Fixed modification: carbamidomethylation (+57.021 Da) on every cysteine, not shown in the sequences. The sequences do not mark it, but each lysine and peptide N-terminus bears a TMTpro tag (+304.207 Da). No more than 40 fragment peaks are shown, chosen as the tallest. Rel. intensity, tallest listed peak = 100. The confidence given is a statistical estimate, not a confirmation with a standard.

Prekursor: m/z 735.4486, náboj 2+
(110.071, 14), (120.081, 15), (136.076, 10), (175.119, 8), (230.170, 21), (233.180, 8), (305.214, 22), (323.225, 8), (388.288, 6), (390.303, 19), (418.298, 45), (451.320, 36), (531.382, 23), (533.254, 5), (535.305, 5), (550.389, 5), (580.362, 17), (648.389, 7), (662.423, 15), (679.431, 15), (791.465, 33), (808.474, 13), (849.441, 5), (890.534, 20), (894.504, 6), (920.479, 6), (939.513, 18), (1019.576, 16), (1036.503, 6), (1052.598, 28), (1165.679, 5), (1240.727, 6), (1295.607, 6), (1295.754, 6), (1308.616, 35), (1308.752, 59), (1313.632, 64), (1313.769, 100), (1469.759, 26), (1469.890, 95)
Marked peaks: 451.32 -> y1, 580.36 -> y2, 679.43 -> y3, 808.47 -> y4, 939.51 -> y5, 1052.60 -> y6, 418.30 -> b1, 531.38 -> b2, 662.42 -> b3, 791.47 -> b4, 890.53 -> b5, 1019.58 -> b6, 390.30 -> a1, 1469.89 -> prec, 305.21 -> intact tag
Hits:
1. ILMEVEK (confidence 0.99)
PTMs: only the fixed ones
Formula: C54[13C]14H118N10[15N]4O18S
Monoisotopic mass: 1468.8820 Da
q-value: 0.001
Precursor neutral mass: 1468.883 Da
Order not shown by the fragments: none

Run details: Sample from Rattus norvegicus. Conditions of this sample: material: hippocampus; time: young adult (8 weeks old at start); tmt mix: ethanol gavage and water gavage rats; fraction: 8. The sample was digested using trypsin. The instrument used was Q Exactive HF.